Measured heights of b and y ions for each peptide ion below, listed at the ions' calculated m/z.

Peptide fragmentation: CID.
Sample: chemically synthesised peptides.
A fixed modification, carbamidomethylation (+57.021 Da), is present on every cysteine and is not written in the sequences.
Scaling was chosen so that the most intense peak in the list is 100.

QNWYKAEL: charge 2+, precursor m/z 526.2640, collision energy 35
mz[243.109]=23 [b2]
mz[261.145]=6 [y2]
mz[332.182]=7 [y3]
mz[396.195]=3 [b6 2+]
mz[405.213]=10 [y6 2+]
mz[429.188]=11 [b3]
mz[460.277]=100 [y4]
mz[592.251]=5 [b4]
mz[623.340]=42 [y5]
mz[720.346]=3 [b5]
mz[791.383]=5 [b6]
mz[809.419]=27 [y6]
mz[920.426]=12 [b7]
mz[923.462]=3 [y7]

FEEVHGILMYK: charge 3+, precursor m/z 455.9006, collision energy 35
mz[147.113]=2 [y1]
mz[277.118]=20 [b2]
mz[277.654]=3 [y4 2+]
mz[310.176]=7 [y2]
mz[321.648]=7 [b5 2+]
mz[334.196]=3 [y5 2+]
mz[350.158]=5 [b6 2+]
mz[362.707]=4 [y6 2+]
mz[406.161]=12 [b3]
mz[431.236]=18 [y7 2+]
mz[441.217]=34 [y3]
mz[463.243]=2 [b8 2+]
mz[480.770]=23 [y8 2+]
mz[505.229]=3 [b4]
mz[528.763]=3 [b9 2+]
mz[545.292]=100 [y9 2+]
mz[554.301]=11 [y4]
mz[609.813]=53 [y10 2+]
mz[610.294]=41 [b10 2+]
mz[642.288]=2 [b5]
mz[667.385]=3 [y5]
mz[699.310]=2 [b6]
mz[724.406]=15 [y6]
mz[812.394]=4 [b7]
mz[861.465]=2 [y7]
mz[925.478]=1 [b8]
mz[1056.518]=2 [b9]

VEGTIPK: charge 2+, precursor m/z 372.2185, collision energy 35
mz[229.118]=52 [b2]
mz[229.652]=4 [y4 2+]
mz[244.166]=9 [y2]
mz[286.140]=2 [b3]
mz[357.250]=4 [y3]
mz[458.297]=2 [y4]
mz[500.271]=4 [b5]
mz[515.319]=100 [y5]
mz[644.361]=18 [y6]

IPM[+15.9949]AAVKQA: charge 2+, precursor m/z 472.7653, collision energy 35
mz[211.144]=2 [b2]
mz[218.114]=5 [y2]
mz[346.208]=6 [y3]
mz[358.180]=2 [b3]
mz[364.212]=4 [b7 2+]
mz[367.697]=8 [y7 2+]
mz[416.223]=100 [y8 2+]
mz[428.241]=8 [b8 2+]
mz[429.217]=6 [b4]
mz[445.277]=6 [y4]
mz[500.254]=4 [b5]
mz[516.314]=4 [y5]
mz[587.351]=7 [y6]
mz[599.322]=11 [b6]
mz[727.417]=17 [b7]
mz[734.387]=8 [y7]
mz[831.439]=3 [y8]

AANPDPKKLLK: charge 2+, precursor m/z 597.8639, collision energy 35
mz[257.124]=20 [b3]
mz[260.197]=8 [y2]
mz[354.177]=5 [b4]
mz[363.765]=12 [y6 2+]
mz[373.281]=9 [y3]
mz[421.279]=3 [y7 2+]
mz[468.269]=3 [b9 2+]
mz[469.204]=25 [b5]
mz[469.805]=58 [y8 2+]
mz[501.376]=8 [y4]
mz[524.811]=19 [b10 2+]
mz[526.827]=84 [y9 2+]
mz[562.345]=17 [y10 2+]
mz[566.257]=5 [b6]
mz[694.352]=3 [b7]
mz[726.524]=100 [y6]
mz[822.447]=8 [b8]
mz[841.551]=5 [y7]
mz[935.531]=12 [b9]
mz[938.603]=78 [y8]
mz[1048.615]=47 [b10]
mz[1052.646]=5 [y9]

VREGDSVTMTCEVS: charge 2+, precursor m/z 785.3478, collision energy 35
mz[256.177]=1 [b2]
mz[334.161]=1 [y3]
mz[488.232]=2 [b9 2+]
mz[494.192]=8 [y4]
mz[538.756]=2 [b10 2+]
mz[557.268]=9 [b5]
mz[595.239]=13 [y5]
mz[618.771]=3 [b11 2+]
mz[644.300]=6 [b6]
mz[683.292]=69 [b12 2+]
mz[726.280]=7 [y6]
mz[732.827]=100 [b13 2+]
mz[743.368]=35 [b7]
mz[827.327]=16 [y7]
mz[844.416]=16 [b8]
mz[926.396]=2 [y8]
mz[975.456]=36 [b9]
mz[1013.428]=2 [y9]
mz[1076.504]=24 [b10]
mz[1236.535]=7 [b11]
mz[1314.519]=3 [y12]
mz[1365.577]=12 [b12]

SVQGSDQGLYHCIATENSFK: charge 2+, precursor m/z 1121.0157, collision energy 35
mz[381.213]=7 [y3]
mz[459.220]=2 [b5]
mz[495.256]=100 [y4]
mz[586.770]=4 [b11 2+]
mz[603.782]=2 [y10 2+]
mz[624.299]=11 [y5]
mz[685.314]=5 [y11 2+]
mz[702.305]=11 [b7]
mz[723.328]=9 [b13 2+]
mz[725.346]=36 [y6]
mz[759.327]=11 [b8]
mz[770.367]=7 [y13 2+]
mz[796.384]=21 [y7]
mz[809.370]=25 [b15 2+]
mz[834.396]=16 [y14 2+]
mz[872.411]=7 [b9]
mz[873.891]=4 [b16 2+]
mz[891.909]=12 [y15 2+]
mz[909.468]=16 [y8]
mz[930.913]=4 [b17 2+]
mz[935.425]=32 [y16 2+]
mz[963.936]=41 [y17 2+]
mz[974.429]=30 [b18 2+]
mz[1027.965]=4 [y18 2+]
mz[1035.474]=11 [b10]
mz[1047.963]=9 [b19 2+]
mz[1069.498]=27 [y9]
mz[1077.500]=29 [y19 2+]
mz[1172.533]=16 [b11]
mz[1206.557]=36 [y10]
mz[1332.564]=12 [b12]
mz[1369.620]=30 [y11]
mz[1445.648]=20 [b13]
mz[1516.685]=14 [b14]
mz[1539.726]=11 [y13]
mz[1617.733]=9 [b15]
mz[1667.785]=7 [y14]
mz[1746.775]=5 [b16]
mz[1782.812]=2 [y15]
mz[1860.818]=7 [b17]

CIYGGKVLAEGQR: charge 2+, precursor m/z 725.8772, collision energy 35
mz[274.122]=24 [b2]
mz[303.178]=20 [y2]
mz[360.199]=44 [y3]
mz[386.719]=8 [y7 2+]
mz[389.699]=4 [b7 2+]
mz[437.185]=16 [b3]
mz[450.767]=16 [y8 2+]
mz[479.277]=12 [y9 2+]
mz[481.760]=12 [b9 2+]
mz[489.242]=20 [y4]
mz[494.207]=8 [b4]
mz[507.788]=12 [y10 2+]
mz[546.281]=12 [b10 2+]
mz[551.228]=20 [b5]
mz[560.279]=68 [y5]
mz[589.320]=80 [y11 2+]
mz[638.821]=12 [b12 2+]
mz[645.862]=24 [y12 2+]
mz[673.363]=100 [y6]
mz[679.323]=40 [b6]
mz[772.431]=88 [y7]
mz[778.392]=24 [b7]
mz[891.476]=20 [b8]
mz[900.526]=12 [y8]
mz[957.548]=36 [y9]
mz[962.513]=8 [b9]
mz[1014.569]=84 [y10]
mz[1091.555]=16 [b10]
mz[1148.577]=12 [b11]
mz[1177.632]=60 [y11]
mz[1276.635]=24 [b12]

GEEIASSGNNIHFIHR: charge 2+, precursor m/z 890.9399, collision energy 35
mz[312.178]=25 [y2]
mz[316.114]=8 [b3]
mz[425.262]=37 [y3]
mz[429.198]=5 [b4]
mz[500.235]=8 [b5]
mz[554.294]=5 [y9 2+]
mz[572.330]=75 [y4]
mz[587.267]=5 [b6]
mz[597.810]=8 [y10 2+]
mz[641.326]=29 [y11 2+]
mz[674.299]=6 [b7]
mz[676.845]=32 [y12 2+]
mz[678.813]=3 [b13 2+]
mz[709.389]=100 [y5]
mz[731.321]=5 [b8]
mz[733.387]=42 [y13 2+]
mz[735.355]=5 [b14 2+]
mz[797.908]=32 [y14 2+]
mz[803.884]=3 [b15 2+]
mz[822.473]=20 [y6]
mz[845.364]=9 [b9]
mz[862.429]=8 [y15 2+]
mz[936.516]=15 [y7]
mz[959.406]=8 [b10]
mz[1050.559]=11 [y8]
mz[1072.491]=20 [b11]
mz[1107.581]=40 [y9]
mz[1194.613]=35 [y10]
mz[1209.549]=43 [b12]
mz[1281.645]=55 [y11]
mz[1352.682]=34 [y12]
mz[1356.618]=34 [b13]
mz[1465.766]=3 [y13]
mz[1469.702]=35 [b14]
mz[1606.761]=29 [b15]